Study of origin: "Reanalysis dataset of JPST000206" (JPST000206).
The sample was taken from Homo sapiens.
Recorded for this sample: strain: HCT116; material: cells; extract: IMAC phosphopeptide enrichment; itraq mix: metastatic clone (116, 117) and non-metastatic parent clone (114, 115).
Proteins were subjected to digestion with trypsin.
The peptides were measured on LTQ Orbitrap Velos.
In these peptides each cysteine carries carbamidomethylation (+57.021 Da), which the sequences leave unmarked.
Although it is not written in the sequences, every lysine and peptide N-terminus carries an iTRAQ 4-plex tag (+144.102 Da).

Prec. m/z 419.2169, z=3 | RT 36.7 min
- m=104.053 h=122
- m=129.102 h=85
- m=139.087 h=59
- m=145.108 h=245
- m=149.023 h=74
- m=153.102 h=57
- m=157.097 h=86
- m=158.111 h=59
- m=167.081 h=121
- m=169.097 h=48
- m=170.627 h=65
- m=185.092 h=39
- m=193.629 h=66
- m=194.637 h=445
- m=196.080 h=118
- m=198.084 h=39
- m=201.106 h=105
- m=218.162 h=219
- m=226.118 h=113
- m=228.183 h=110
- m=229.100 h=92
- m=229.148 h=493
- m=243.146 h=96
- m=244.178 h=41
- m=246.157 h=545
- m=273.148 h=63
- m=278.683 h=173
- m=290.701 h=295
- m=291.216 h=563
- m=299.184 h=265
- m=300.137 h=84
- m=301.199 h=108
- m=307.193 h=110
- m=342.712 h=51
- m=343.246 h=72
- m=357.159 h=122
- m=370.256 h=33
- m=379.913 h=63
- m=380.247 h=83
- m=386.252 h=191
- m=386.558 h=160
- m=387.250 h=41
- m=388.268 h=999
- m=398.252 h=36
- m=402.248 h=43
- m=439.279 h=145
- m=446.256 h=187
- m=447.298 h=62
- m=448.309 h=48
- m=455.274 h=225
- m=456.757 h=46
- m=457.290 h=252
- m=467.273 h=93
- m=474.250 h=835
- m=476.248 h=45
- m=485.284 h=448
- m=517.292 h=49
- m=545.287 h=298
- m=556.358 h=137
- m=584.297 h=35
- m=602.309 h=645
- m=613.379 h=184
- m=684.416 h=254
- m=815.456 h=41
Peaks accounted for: y1 (291.216), y2 (388.268), y2++ (194.637), b1 (246.157), b3 (474.250), b4 (545.287), b5 (602.309), y2-H2O (370.256), y3-H3PO4 (457.290), y3-H3PO4++ (229.148), y4-H3PO4 (556.358), y4-H3PO4++ (278.683), y5-H3PO4 (613.379), y5-H3PO4++ (307.193), y6-H3PO4 (684.416), y6-H3PO4++ (342.712), y7-H3PO4 (815.456), y8-H3PO4++ (456.757), b5-H2O (584.297), a1 (218.162), a3 (446.256), a4 (517.292), precursor-H3PO4+++ (386.558), internal-GV-CO (129.102), internal-GV (157.097), internal-PM-CO (201.106), internal-PM (229.100), internal-PMA (300.137), internal-PMAG (357.159), imm M (104.053), tag ion (145.108)
Call: TPMAGVS(ph)PK, probability 0.99
Modifications: phosphorylation on S7 | Explained intensity: 69%